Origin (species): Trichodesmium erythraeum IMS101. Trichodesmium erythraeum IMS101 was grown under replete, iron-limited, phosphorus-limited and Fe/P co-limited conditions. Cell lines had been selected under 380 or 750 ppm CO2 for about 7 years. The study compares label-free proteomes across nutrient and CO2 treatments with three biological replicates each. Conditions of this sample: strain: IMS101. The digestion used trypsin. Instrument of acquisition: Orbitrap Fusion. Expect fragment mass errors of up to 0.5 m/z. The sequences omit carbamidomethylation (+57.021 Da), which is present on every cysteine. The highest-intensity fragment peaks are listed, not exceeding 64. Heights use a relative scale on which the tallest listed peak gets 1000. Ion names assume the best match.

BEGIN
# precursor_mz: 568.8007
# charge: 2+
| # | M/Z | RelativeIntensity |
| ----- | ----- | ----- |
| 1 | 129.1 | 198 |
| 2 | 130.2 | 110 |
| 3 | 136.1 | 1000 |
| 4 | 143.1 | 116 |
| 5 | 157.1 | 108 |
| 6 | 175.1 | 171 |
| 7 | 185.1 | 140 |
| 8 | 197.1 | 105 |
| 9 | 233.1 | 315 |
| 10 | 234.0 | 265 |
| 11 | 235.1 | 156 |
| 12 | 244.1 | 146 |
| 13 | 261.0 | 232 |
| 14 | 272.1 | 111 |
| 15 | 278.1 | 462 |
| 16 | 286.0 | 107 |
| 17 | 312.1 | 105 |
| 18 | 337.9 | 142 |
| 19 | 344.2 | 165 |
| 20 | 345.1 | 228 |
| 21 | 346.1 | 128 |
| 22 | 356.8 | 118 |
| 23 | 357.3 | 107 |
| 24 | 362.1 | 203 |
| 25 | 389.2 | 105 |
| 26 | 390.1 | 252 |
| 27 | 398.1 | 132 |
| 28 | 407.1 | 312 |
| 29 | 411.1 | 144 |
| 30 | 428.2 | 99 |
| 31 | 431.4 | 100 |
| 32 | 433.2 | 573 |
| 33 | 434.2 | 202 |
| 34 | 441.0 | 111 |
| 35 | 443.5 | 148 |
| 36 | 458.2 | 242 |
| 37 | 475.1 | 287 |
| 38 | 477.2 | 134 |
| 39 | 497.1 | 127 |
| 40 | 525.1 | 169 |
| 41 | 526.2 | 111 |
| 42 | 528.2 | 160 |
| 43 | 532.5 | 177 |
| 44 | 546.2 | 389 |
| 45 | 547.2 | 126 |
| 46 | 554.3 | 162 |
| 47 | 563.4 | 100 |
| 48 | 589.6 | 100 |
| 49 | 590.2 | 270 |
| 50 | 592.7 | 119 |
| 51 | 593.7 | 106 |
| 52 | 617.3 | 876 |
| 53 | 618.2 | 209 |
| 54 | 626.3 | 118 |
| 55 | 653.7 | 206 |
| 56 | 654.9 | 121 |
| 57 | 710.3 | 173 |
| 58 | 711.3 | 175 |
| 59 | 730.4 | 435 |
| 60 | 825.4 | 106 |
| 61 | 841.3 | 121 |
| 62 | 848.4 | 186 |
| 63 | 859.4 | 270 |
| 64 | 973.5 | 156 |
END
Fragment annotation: y3 362.1, y4 433.2, y5 546.2, y6 617.3, y7 730.4, y8 859.4, y9 973.5, b2 278.1, b3 407.1, y1-H2O 129.1, y3-H2O 344.2, y3-NH3 345.1, b2-NH3 261.0, b3-H2O 389.2, b3-NH3 390.1, y4 isotope 434.2, y5 isotope 547.2, y6 isotope 618.2
Best match: YNEIALAQSK
P(correct): 99%
Other possibilities: n/a
Calculated mass: 1135.5873 Da
Error: -0.4 ppm
Explained intensity: 41%
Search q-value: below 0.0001
Source protein: Dynamin (Tery_2546, Q111S7)
Position in protein: 708-717
Precursor neutral mass: 1135.587 Da